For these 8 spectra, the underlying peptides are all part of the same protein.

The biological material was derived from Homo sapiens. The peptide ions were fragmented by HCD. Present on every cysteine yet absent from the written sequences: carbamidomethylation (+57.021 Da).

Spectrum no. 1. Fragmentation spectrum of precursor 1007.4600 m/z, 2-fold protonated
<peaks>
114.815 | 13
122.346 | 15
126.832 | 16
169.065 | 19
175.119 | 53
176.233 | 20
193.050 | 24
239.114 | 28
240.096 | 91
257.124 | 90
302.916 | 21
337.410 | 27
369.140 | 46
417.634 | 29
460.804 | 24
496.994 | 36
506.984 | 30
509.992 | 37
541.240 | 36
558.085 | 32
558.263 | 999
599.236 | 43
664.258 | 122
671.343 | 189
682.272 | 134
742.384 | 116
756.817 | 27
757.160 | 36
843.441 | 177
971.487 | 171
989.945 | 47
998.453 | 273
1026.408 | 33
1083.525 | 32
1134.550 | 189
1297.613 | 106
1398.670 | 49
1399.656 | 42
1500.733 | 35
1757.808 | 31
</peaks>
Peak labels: y1 at 175.12 | y5 at 558.26 | y6 at 671.34 | y7 at 742.38 | y8 at 843.44 | y9 at 971.49 | y10 at 1134.55 | y11 at 1297.61 | y12 at 1398.67 | y15 at 1757.81 | b2 at 257.12 | y5-NH3 at 541.24 | b2-H2O at 239.11 | b2-NH3 at 240.10 | b3-NH3 at 369.14 | b5-NH3 at 599.24 | b8-NH3 at 1026.41 | precursor-H2O 2+ at 998.45
Best hit: QQEETTYYQTALPGNDR - near certain

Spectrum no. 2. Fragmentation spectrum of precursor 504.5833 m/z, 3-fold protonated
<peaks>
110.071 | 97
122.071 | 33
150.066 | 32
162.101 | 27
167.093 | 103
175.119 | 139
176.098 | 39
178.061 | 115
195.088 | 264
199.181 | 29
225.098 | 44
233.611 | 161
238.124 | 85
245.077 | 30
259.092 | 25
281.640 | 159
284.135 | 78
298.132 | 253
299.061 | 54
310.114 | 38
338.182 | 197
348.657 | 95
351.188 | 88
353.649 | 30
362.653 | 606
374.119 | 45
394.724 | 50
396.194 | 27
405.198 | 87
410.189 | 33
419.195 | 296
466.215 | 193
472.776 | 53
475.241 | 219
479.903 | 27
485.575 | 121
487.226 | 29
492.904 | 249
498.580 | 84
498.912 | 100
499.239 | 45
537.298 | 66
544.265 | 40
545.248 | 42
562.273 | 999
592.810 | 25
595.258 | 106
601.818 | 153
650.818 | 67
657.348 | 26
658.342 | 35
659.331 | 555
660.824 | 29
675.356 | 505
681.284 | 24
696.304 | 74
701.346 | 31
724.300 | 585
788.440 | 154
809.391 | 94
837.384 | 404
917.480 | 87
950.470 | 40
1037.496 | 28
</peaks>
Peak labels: y1 at 175.12 | y2 at 338.18 | y3 at 475.24 | y3 2+ at 238.12 | y4 at 562.27 | y4 2+ at 281.64 | y5 at 675.36 | y6 at 788.44 | y6 2+ at 394.72 | y7 at 917.48 | b3 at 351.19 | b3 2+ at 176.10 | b4 at 466.22 | b4 2+ at 233.61 | b5 at 595.26 | b5 2+ at 298.13 | b6 at 724.30 | b6 2+ at 362.65 | b7 at 837.38 | b7 2+ at 419.20 | b8 at 950.47 | b9 at 1037.50 | y4-H2O at 544.27 | y4-NH3 at 545.25 | y5-H2O at 657.35 | b3-H2O 2+ at 167.09 | b4-NH3 2+ at 225.10 | b6-H2O 2+ at 353.65 | b7-H2O 2+ at 410.19 | a6 at 696.30 | a7 at 809.39 | precursor-H2O 3+ at 498.58 | precursor-NH3 3+ at 498.91 | internal-GH at 195.09 | internal-DE at 245.08 | internal-EE at 259.09 | internal-GHD at 310.11 | internal-DEE at 374.12 | immonium H at 110.07
Best hit: RGHDEELISHYR - near certain

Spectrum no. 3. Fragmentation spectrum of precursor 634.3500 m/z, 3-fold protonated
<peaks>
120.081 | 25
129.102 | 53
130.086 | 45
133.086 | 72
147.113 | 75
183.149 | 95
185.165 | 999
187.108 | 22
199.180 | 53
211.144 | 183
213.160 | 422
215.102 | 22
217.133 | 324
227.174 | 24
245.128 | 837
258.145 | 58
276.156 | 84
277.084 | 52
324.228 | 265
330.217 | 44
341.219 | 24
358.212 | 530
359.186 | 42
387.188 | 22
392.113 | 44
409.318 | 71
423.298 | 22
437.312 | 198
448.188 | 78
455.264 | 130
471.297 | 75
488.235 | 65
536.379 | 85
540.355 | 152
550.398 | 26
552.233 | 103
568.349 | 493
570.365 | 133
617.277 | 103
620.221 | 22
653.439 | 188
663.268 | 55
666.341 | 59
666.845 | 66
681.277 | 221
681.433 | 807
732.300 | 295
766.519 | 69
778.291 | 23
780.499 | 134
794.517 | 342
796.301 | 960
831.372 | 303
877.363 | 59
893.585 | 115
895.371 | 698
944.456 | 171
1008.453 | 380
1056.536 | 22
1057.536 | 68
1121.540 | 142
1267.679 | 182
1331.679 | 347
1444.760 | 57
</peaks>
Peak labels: y1 at 147.11 | y2 at 276.16 | y4 at 552.23 | y5 at 681.28 | y6 at 796.30 | y7 at 895.37 | y7 2+ at 448.19 | y8 at 1008.45 | y9 at 1121.54 | y11 at 1331.68 | y11 2+ at 666.34 | y12 at 1444.76 | b2 at 213.16 | b5 at 570.37 | b7 at 780.50 | b8 at 893.59 | y1-H2O at 129.10 | y1-NH3 at 130.09 | y2-H2O at 258.15 | y3-H2O at 387.19 | y4-CH4SO at 488.24 | y5-CH4SO at 617.28 | y5-H2O at 663.27 | y6-CH4SO at 732.30 | y6-H2O at 778.29 | y7-CH4SO at 831.37 | y7-H2O at 877.36 | y8-CH4SO at 944.46 | y9-CH4SO at 1057.54 | y11-CH4SO at 1267.68 | a2 at 185.17 | internal-LP-CO at 183.15 | internal-VD-CO at 187.11 | internal-LL-CO at 199.18 | internal-LP at 211.14 | internal-VD at 215.10 | internal-PF-CO at 217.13 | internal-LL at 227.17 | internal-PF at 245.13 | internal-EM[+15.9949] at 277.08 | internal-LPL at 324.23 | internal-PFL at 358.21 | internal-DEM[+15.9949] at 392.11 | internal-LPLL at 437.31 | internal-PFLP at 455.26 | internal-FLPL at 471.30 | internal-PLLLV at 536.38 | internal-PFLPL at 568.35 | internal-PFLPLL at 681.43 | immonium F at 120.08 | y11 2+ 13C at 666.85
Best hit: IVPFLPLLLVDEM[+15.9949]EEK - near certain

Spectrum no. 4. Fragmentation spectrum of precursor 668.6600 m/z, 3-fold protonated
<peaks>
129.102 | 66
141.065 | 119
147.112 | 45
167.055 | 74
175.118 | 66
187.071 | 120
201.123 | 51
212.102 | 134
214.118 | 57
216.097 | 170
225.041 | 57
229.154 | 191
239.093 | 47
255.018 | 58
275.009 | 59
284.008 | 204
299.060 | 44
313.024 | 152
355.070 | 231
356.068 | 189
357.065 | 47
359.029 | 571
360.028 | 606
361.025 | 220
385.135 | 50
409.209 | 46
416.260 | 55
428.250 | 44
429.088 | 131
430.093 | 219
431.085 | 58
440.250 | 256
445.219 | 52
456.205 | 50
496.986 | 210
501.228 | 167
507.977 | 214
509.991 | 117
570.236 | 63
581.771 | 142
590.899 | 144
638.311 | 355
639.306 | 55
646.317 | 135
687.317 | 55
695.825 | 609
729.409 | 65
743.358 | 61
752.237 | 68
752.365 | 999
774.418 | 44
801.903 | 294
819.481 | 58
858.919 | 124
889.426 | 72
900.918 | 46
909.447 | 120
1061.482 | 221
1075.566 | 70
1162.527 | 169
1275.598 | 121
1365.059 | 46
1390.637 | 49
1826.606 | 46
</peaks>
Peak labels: y1 at 175.12 | y3 at 416.26 | y5 at 646.32 | y6 at 774.42 | y7 at 889.43 | y7 2+ at 445.22 | y9 at 1061.48 | y10 at 1162.53 | y10 2+ at 581.77 | y11 at 1275.60 | y11 2+ at 638.31 | y12 at 1390.64 | y12 2+ at 695.83 | y13 2+ at 752.37 | y14 2+ at 801.90 | y15 2+ at 858.92 | y16 2+ at 909.45 | b2 at 187.07 | b5 at 501.23 | y12-NH3 2+ at 687.32 | y13-H2O 2+ at 743.36 | b4-NH3 at 385.14 | internal-NV at 214.12 | internal-TN at 216.10 | internal-TNVI at 428.25
Best hit: ADTNVIDLTGDDKDDLQR - very likely

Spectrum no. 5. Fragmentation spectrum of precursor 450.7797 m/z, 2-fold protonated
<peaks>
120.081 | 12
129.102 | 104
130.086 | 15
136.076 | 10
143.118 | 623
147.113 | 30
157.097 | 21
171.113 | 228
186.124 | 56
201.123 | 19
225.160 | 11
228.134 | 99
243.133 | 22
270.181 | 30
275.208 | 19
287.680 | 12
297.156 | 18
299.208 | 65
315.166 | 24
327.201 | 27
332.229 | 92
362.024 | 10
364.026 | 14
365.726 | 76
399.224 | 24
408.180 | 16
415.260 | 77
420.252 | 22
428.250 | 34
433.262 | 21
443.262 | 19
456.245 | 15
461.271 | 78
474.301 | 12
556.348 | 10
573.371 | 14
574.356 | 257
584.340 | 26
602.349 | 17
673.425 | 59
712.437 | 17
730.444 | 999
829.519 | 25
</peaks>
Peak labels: y1 at 147.11 | y2 at 275.21 | y3 at 332.23 | y4 at 461.27 | y5 at 574.36 | y5 2+ at 287.68 | y6 at 673.43 | y7 at 730.44 | y7 2+ at 365.73 | y8 at 829.52 | y8 2+ at 415.26 | b2 at 171.11 | b3 at 228.13 | b4 at 327.20 | y1-H2O at 129.10 | y1-NH3 at 130.09 | y4-H2O at 443.26 | y5-H2O at 556.35 | y7-H2O at 712.44 | a2 at 143.12 | a4 at 299.21 | internal-VG at 157.10 | internal-GK at 186.12 | internal-LE at 243.13 | internal-GVL at 270.18 | internal-EGK-H2O at 297.16 | internal-EGK at 315.17 | internal-GVLE at 399.22 | internal-LEGK at 428.25
Best hit: AVGVLEGKK - near certain

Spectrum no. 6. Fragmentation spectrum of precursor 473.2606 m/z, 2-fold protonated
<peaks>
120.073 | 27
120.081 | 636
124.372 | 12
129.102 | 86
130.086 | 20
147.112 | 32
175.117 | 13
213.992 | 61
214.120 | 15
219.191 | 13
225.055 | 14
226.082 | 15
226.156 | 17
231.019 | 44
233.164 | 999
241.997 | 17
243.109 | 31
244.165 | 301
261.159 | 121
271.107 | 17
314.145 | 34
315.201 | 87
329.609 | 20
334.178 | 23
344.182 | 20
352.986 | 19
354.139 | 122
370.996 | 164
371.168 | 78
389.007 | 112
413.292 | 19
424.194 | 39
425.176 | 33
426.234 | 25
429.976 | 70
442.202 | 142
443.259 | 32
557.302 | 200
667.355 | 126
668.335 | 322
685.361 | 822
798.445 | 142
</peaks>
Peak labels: y1 at 147.11 | y2 at 244.17 | y3 at 315.20 | y4 at 443.26 | y5 at 557.30 | y6 at 685.36 | y7 at 798.45 | b2 at 261.16 | y1-H2O at 129.10 | y1-NH3 at 130.09 | y2-H2O at 226.16 | y4-NH3 at 426.23 | y6-NH3 at 668.34 | a2 at 233.16 | internal-QN at 243.11 | internal-NQA at 314.15 | internal-QNQ at 371.17 | internal-QNQA at 442.20 | immonium F at 120.08
Best hit: FIQNQAPK - near certain

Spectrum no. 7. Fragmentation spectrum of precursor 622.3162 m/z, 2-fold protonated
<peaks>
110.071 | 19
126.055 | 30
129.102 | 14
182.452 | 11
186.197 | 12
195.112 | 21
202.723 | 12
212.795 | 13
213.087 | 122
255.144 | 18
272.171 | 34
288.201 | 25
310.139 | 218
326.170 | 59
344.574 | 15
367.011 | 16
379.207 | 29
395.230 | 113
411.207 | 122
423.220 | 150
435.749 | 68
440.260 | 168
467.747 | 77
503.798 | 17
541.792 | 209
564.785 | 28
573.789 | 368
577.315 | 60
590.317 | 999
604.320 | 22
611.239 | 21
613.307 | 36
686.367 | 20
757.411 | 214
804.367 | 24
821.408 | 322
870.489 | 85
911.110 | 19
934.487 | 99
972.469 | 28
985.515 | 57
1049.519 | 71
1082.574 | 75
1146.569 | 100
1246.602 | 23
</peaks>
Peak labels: y2 at 272.17 | y4 at 440.26 | y5 at 577.32 | y7 at 821.41 | y7 2+ at 411.21 | y8 at 934.49 | y8 2+ at 467.75 | y9 at 1049.52 | y10 at 1146.57 | y10 2+ at 573.79 | b2 at 195.11 | b3 at 310.14 | b4 at 423.22 | b7 at 804.37 | y2-NH3 at 255.14 | y7-CH4SO at 757.41 | y7-CH4SO 2+ at 379.21 | y8-CH4SO at 870.49 | y8-CH4SO 2+ at 435.75 | y9-CH4SO at 985.52 | y10-CH4SO at 1082.57 | y10-CH4SO 2+ at 541.79 | y10-H2O 2+ at 564.79 | a4 at 395.23 | precursor-CH4SO 2+ at 590.32 | precursor-H2O 2+ at 613.31 | internal-PD at 213.09 | internal-PDL at 326.17 | immonium H at 110.07
Best hit: PPDLPM[+15.9949]HPAPR - near certain

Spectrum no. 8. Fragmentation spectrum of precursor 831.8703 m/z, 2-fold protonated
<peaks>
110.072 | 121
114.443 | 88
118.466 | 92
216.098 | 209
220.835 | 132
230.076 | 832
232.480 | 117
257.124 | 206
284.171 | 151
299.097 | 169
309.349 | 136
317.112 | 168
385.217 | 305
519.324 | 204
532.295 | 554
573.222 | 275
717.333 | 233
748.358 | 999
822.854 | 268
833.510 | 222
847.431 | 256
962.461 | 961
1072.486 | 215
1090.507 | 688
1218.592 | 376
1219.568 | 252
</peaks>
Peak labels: y2 at 284.17 | y3 at 385.22 | y4 at 532.30 | y6 at 748.36 | y7 at 847.43 | y8 at 962.46 | y9 at 1090.51 | y10 at 1218.59 | y12 2+ at 717.33 | b2 at 230.08 | b3 at 317.11 | b5 at 573.22 | y9-H2O at 1072.49 | b3-H2O at 299.10 | precursor-H2O 2+ at 822.85 | internal-SQ at 216.10 | internal-QQ at 257.12 | immonium H at 110.07
Best hit: NDSQQQDVSEFTHK - near certain

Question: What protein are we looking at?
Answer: Ubiquitin carboxyl-terminal hydrolase 25 (USP25, Q9UHP3).

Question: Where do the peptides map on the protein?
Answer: QQEETTYYQTALPGNDR (63-79), ADTNVIDLTGDDKDDLQR (87-104), NDSQQQDVSEFTHK (256-269), AVGVLEGKK (305-313), PPDLPMHPAPR (528-538), FIQNQAPK (811-818), RGHDEELISHYR (917-928), IVPFLPLLLVDEMEEK (962-977).

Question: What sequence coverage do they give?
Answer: Coverage: 105 of 1055 residues, 10%.